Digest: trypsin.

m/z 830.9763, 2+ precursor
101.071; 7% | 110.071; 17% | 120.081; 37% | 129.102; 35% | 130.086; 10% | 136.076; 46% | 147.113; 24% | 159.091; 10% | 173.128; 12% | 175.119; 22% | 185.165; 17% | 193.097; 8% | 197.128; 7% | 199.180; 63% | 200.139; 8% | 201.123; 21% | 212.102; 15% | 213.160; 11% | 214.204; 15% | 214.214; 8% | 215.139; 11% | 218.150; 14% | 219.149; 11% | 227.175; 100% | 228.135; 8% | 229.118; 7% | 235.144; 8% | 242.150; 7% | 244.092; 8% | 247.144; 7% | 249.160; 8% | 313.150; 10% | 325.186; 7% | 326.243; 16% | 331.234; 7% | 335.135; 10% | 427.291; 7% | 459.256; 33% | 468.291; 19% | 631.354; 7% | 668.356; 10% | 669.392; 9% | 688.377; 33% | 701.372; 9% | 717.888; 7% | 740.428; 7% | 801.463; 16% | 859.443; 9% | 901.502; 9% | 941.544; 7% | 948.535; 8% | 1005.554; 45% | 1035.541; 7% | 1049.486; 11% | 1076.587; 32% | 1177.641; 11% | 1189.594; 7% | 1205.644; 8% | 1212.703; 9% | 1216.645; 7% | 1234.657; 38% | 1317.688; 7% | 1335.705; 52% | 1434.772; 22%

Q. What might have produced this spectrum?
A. ILVTGTAGFIGYHLAK
Confidence: confident

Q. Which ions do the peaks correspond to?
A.
227.175 b2
199.180 a2
1335.705 y13
136.076 immonium Y
1005.554 y9
1234.657 y12
120.081 immonium F
129.102 y1-H2O
688.377 y6
1076.587 y10
147.113 y1
1434.772 y14
201.123 y2-NH3
468.291 y4
185.165 internal LV-CO
110.071 immonium H
326.243 b3
801.463 y7
218.150 y2
213.160 internal LV
1177.641 y11
130.086 y1-NH3
668.356 y13++
200.139 y2-H2O
948.535 y8
717.888 y14++
1216.645 y12-H2O
631.354 y5
331.234 y3
427.291 b4
1317.688 y13-H2O

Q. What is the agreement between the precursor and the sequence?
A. The deviation from the calculated m/z of 830.9747 is +1.9 ppm.

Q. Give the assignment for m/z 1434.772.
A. The identity of the m/z 1434.772 peak is y14: the last 14 residues (VTGTAGFIGYHLAK), charge 1+.